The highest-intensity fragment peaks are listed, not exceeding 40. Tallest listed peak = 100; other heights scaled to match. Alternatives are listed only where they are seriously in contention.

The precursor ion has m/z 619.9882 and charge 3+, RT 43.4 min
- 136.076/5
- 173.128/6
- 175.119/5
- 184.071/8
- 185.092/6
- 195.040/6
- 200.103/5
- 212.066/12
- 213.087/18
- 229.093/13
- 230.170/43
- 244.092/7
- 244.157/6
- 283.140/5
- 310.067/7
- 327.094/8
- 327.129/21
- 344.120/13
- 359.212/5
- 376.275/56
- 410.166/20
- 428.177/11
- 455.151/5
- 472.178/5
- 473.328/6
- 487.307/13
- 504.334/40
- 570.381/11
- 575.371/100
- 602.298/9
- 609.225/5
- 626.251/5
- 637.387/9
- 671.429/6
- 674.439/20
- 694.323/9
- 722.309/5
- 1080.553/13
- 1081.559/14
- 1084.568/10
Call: NNDQATLPDNTVAQK[+229.1629] (prob. 0.99)
Elemental formula: C74[13C]4H129N22[15N]O29; Bonds covered: 7 of 14; Neutral mass: 1856.943 Da; Order not shown by the fragments: A5-T11
Fragment assignments: {"y3": 575.371, "y1": 376.275, "cleaved tag": 230.170, "y2": 504.334, "internal PDN": 327.129, "y4": 674.439, "internal PD": 213.087, "y2-NH3": 487.307, "b2": 229.093, "b3": 344.120, "b2-NH3": 212.066, "internal PDNT": 428.177, "b3-NH3": 327.094, "internal DQ": 244.092, "internal PD-CO": 185.092, "y2-NH3(2+)": 244.157, "b4": 472.178, "b4-NH3": 455.151, "b6-H2O": 626.251, "internal QA": 200.103}

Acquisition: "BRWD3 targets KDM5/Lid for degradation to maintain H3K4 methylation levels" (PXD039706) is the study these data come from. Taxon: Drosophila melanogaster. 18-24 h embryos lysed in NP40 buffer; anti-HA magnetic bead IP; methanol/chloroform precipitation, trypsin digestion, TMT10plex labelling, pooled; MudPIT (C18/SCX) nanoLC-MS/MS with data-dependent HCD on Orbitrap. Conditions of this sample: material: embryos; time: 18-24 h after egg laying; extract: anti-HA immunoprecipitation; mixed conditions: BRWD3-HA IP and Oregon-R control IP, 3 replicates each. Proteolysis was carried out with trypsin. Instrument: Orbitrap Fusion, HCD.